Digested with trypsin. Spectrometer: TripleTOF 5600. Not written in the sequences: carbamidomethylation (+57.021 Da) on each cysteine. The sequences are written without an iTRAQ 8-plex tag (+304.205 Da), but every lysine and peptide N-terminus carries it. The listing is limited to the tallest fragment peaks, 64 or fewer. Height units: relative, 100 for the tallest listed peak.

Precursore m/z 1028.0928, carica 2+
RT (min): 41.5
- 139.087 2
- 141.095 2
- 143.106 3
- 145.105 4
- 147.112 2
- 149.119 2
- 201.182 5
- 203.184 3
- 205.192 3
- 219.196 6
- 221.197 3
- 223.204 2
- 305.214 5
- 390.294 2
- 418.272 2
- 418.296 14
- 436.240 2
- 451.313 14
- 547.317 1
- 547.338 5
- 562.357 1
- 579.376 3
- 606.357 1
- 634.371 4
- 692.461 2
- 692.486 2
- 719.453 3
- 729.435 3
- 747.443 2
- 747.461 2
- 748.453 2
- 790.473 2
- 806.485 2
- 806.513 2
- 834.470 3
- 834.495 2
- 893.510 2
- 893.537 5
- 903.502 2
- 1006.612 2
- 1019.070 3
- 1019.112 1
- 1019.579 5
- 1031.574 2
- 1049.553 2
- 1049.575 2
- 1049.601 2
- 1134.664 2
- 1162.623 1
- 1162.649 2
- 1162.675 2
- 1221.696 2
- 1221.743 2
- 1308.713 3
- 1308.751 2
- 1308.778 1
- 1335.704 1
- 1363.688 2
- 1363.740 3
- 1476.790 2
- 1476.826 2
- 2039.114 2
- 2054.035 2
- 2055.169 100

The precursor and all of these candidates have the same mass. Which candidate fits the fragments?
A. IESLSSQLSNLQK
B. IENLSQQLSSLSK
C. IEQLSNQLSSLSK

Candidate A. Ion types: b and y; matched: 18 for A, 3 for B and 4 for C.

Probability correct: 99%
Marked peaks:
* 305.214 = cleaved tag
* 418.296 = b1
* 451.313 = y1
* 547.338 = b2
* 562.357 = y2-NH3
* 579.376 = y2
* 634.371 = b3
* 692.461 = y3
* 729.435 = b4-H2O
* 747.461 = b4
* 806.513 = y4
* 834.495 = b5
* 893.537 = y5
* 903.502 = b6-H2O
* 1006.612 = y6
* 1019.112 = prec-H2O^2
* 1019.579 = prec-NH3^2
* 1031.574 = b7-H2O
* 1049.575 = b7
* 1134.664 = y7
* 1162.649 = b8
* 1221.696 = y8
* 1308.751 = y9
* 1363.740 = b10
* 1476.826 = b11